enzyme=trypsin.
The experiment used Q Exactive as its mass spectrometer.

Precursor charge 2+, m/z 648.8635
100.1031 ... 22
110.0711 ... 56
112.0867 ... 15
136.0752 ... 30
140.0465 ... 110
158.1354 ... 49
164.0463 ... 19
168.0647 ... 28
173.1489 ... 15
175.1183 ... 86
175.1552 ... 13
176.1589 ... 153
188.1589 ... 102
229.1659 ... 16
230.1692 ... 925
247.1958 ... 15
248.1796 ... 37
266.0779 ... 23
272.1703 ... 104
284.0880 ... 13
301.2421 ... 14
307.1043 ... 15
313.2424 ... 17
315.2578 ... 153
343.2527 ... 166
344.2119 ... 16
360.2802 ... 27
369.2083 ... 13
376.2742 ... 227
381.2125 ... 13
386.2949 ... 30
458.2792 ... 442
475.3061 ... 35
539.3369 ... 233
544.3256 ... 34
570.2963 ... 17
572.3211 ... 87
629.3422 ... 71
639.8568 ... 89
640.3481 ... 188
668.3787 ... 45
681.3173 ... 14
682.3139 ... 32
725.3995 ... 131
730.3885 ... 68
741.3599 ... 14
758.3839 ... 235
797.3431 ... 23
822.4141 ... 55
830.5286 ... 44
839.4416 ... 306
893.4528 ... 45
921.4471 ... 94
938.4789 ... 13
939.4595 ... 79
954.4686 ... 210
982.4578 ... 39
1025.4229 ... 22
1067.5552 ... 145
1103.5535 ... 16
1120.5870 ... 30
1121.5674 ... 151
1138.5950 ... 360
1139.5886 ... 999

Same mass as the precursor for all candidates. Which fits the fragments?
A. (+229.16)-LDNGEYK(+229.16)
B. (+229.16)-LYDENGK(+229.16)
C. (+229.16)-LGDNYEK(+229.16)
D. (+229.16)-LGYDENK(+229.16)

Chosen: A ((+229.16)-LDNGEYK(+229.16)). The matched b and y ions number 12 for A, 4 for B, 6 for C and 4 for D.

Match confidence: 0.99
What each peak is: y1+ = 376.2742, y2+ = 539.3369, y3+ = 668.3787, y4+ = 725.3995, y5+ = 839.4416, y6+ = 954.4686, b1+ = 343.2527, b2+ = 458.2792, b3+ = 572.3211, b4+ = 629.3422, b5+ = 758.3839, b6+ = 921.4471, y5-NH3+ = 822.4141, b5-NH3+ = 741.3599, a1+ = 315.2578, a3+ = 544.3256, a5+ = 730.3885, a6+ = 893.4528, precursor-H2O++ = 639.8568, precursor-NH3++ = 640.3481, imm. Y = 136.0752, tag ion = 230.1692